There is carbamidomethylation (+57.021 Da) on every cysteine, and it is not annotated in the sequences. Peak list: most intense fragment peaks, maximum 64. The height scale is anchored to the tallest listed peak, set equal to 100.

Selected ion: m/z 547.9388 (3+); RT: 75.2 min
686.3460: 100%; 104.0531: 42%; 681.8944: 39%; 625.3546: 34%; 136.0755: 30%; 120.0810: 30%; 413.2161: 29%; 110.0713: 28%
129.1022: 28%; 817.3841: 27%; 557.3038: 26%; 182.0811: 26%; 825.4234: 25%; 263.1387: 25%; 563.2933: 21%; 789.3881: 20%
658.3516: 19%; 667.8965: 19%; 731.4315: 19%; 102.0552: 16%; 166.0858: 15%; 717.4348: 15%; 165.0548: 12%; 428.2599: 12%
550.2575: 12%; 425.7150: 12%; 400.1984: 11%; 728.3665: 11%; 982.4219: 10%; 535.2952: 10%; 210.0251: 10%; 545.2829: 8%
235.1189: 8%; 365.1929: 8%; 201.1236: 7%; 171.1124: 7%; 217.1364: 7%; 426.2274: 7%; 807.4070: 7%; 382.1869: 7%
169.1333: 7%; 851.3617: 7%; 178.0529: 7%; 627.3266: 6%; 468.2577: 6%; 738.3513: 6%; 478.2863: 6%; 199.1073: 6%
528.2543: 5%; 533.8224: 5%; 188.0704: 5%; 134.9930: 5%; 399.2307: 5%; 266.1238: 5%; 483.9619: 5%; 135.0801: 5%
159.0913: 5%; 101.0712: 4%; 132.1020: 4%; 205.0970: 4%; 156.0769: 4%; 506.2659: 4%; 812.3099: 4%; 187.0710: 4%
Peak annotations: 166.0858 (y1), 263.1387 (y2), 400.1984 (y3), 528.2543 (y4), 627.3266 (y5), 728.3665 (y6), 825.4234 (y7), 413.2161 (y7^2), 428.2599 (b4), 557.3038 (b5), 686.3460 (b6), 817.3841 (b7), 382.1869 (y3-H2O), 807.4070 (y7-H2O), 658.3516 (a6), 789.3881 (a7), 171.1124 (internal PT-CO), 199.1073 (internal PT), 201.1236 (internal TV), 235.1189 (internal HP), 266.1238 (internal QH), 365.1929 (internal VQH), 563.2933 (internal PTVQH), 101.0712 (imm Q), 102.0552 (imm E), 104.0531 (imm M), 110.0713 (imm H), 120.0810 (imm F)
Leading candidate: RGTLEEMPTVQHPF (confidence 99%)
Molecular formula: C72H112N20O22S
Calculated mass: 1640.7981 Da
Mass error: -2.1 ppm
Cleavages seen: 10 of 13
Organism: Homo sapiens
Measured neutral mass: 1640.795 Da
Termini: one end was not made by the enzyme
Order not shown by the fragments: R1-L4

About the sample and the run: The sample under study is from Homo sapiens. Sample conditions: material: prefrontal cortex, sarkosyl-insoluble filament extract; clinical group: FTLD-TDP type C; extract: sarkosyl-insoluble, chymotrypsin digest; fraction: 4. Enzyme: chymotrypsin. Which instrument and fragmentation? Q Exactive Plus and HCD.